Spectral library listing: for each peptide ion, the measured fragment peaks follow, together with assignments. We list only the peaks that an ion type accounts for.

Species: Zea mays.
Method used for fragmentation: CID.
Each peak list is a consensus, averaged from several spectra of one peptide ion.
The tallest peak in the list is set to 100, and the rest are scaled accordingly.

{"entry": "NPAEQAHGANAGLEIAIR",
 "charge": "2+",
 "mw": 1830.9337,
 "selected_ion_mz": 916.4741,
 "peak_list": [[412.177, 16, "b4"], [472.316, 20, "y4"], [540.231, 32, "b5"], [601.357, 10, "y5"], [611.268, 62, "b6"], [720.330, 18, "a7"], [748.327, 59, "b7"], [771.460, 17, "y7"], [775.398, 17, "y15^2"], [775.898, 19, "y15^2 iso1"], [805.348, 17, "b8"], [810.913, 25, "y16^2"], [859.442, 30, "y17^2"], [876.385, 19, "b9"], [907.454, 51, "parent-H2O^2"], [907.950, 100, "parent-NH3^2"], [956.539, 18, "y9"], [990.419, 11, "b10"], [1027.575, 17, "y10"], [1084.595, 51, "y11"], [1221.653, 28, "y12"], [1292.693, 12, "y13"]]}
Conf.: secure

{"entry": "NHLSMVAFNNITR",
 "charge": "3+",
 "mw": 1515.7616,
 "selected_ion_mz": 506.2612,
 "peak_list": [[229.092, 14, "int. NN"], [234.094, 13, "b2-H2O"], [389.242, 19, "y3"], [500.577, 12, "parent-NH3^3"], [503.289, 56, "y4"], [565.248, 39, "b5-H2O"], [583.256, 65, "b5"], [600.299, 30, "y5-NH3"], [617.324, 100, "y5"], [665.299, 12, "b6-NH3"], [682.323, 67, "b6"], [736.329, 15, "b7-NH3"], [747.361, 25, "y6-NH3"], [753.360, 67, "b7"], [764.391, 69, "y6"], [818.395, 33, "y7-NH3"], [835.429, 17, "y7"]]}
Conf.: secure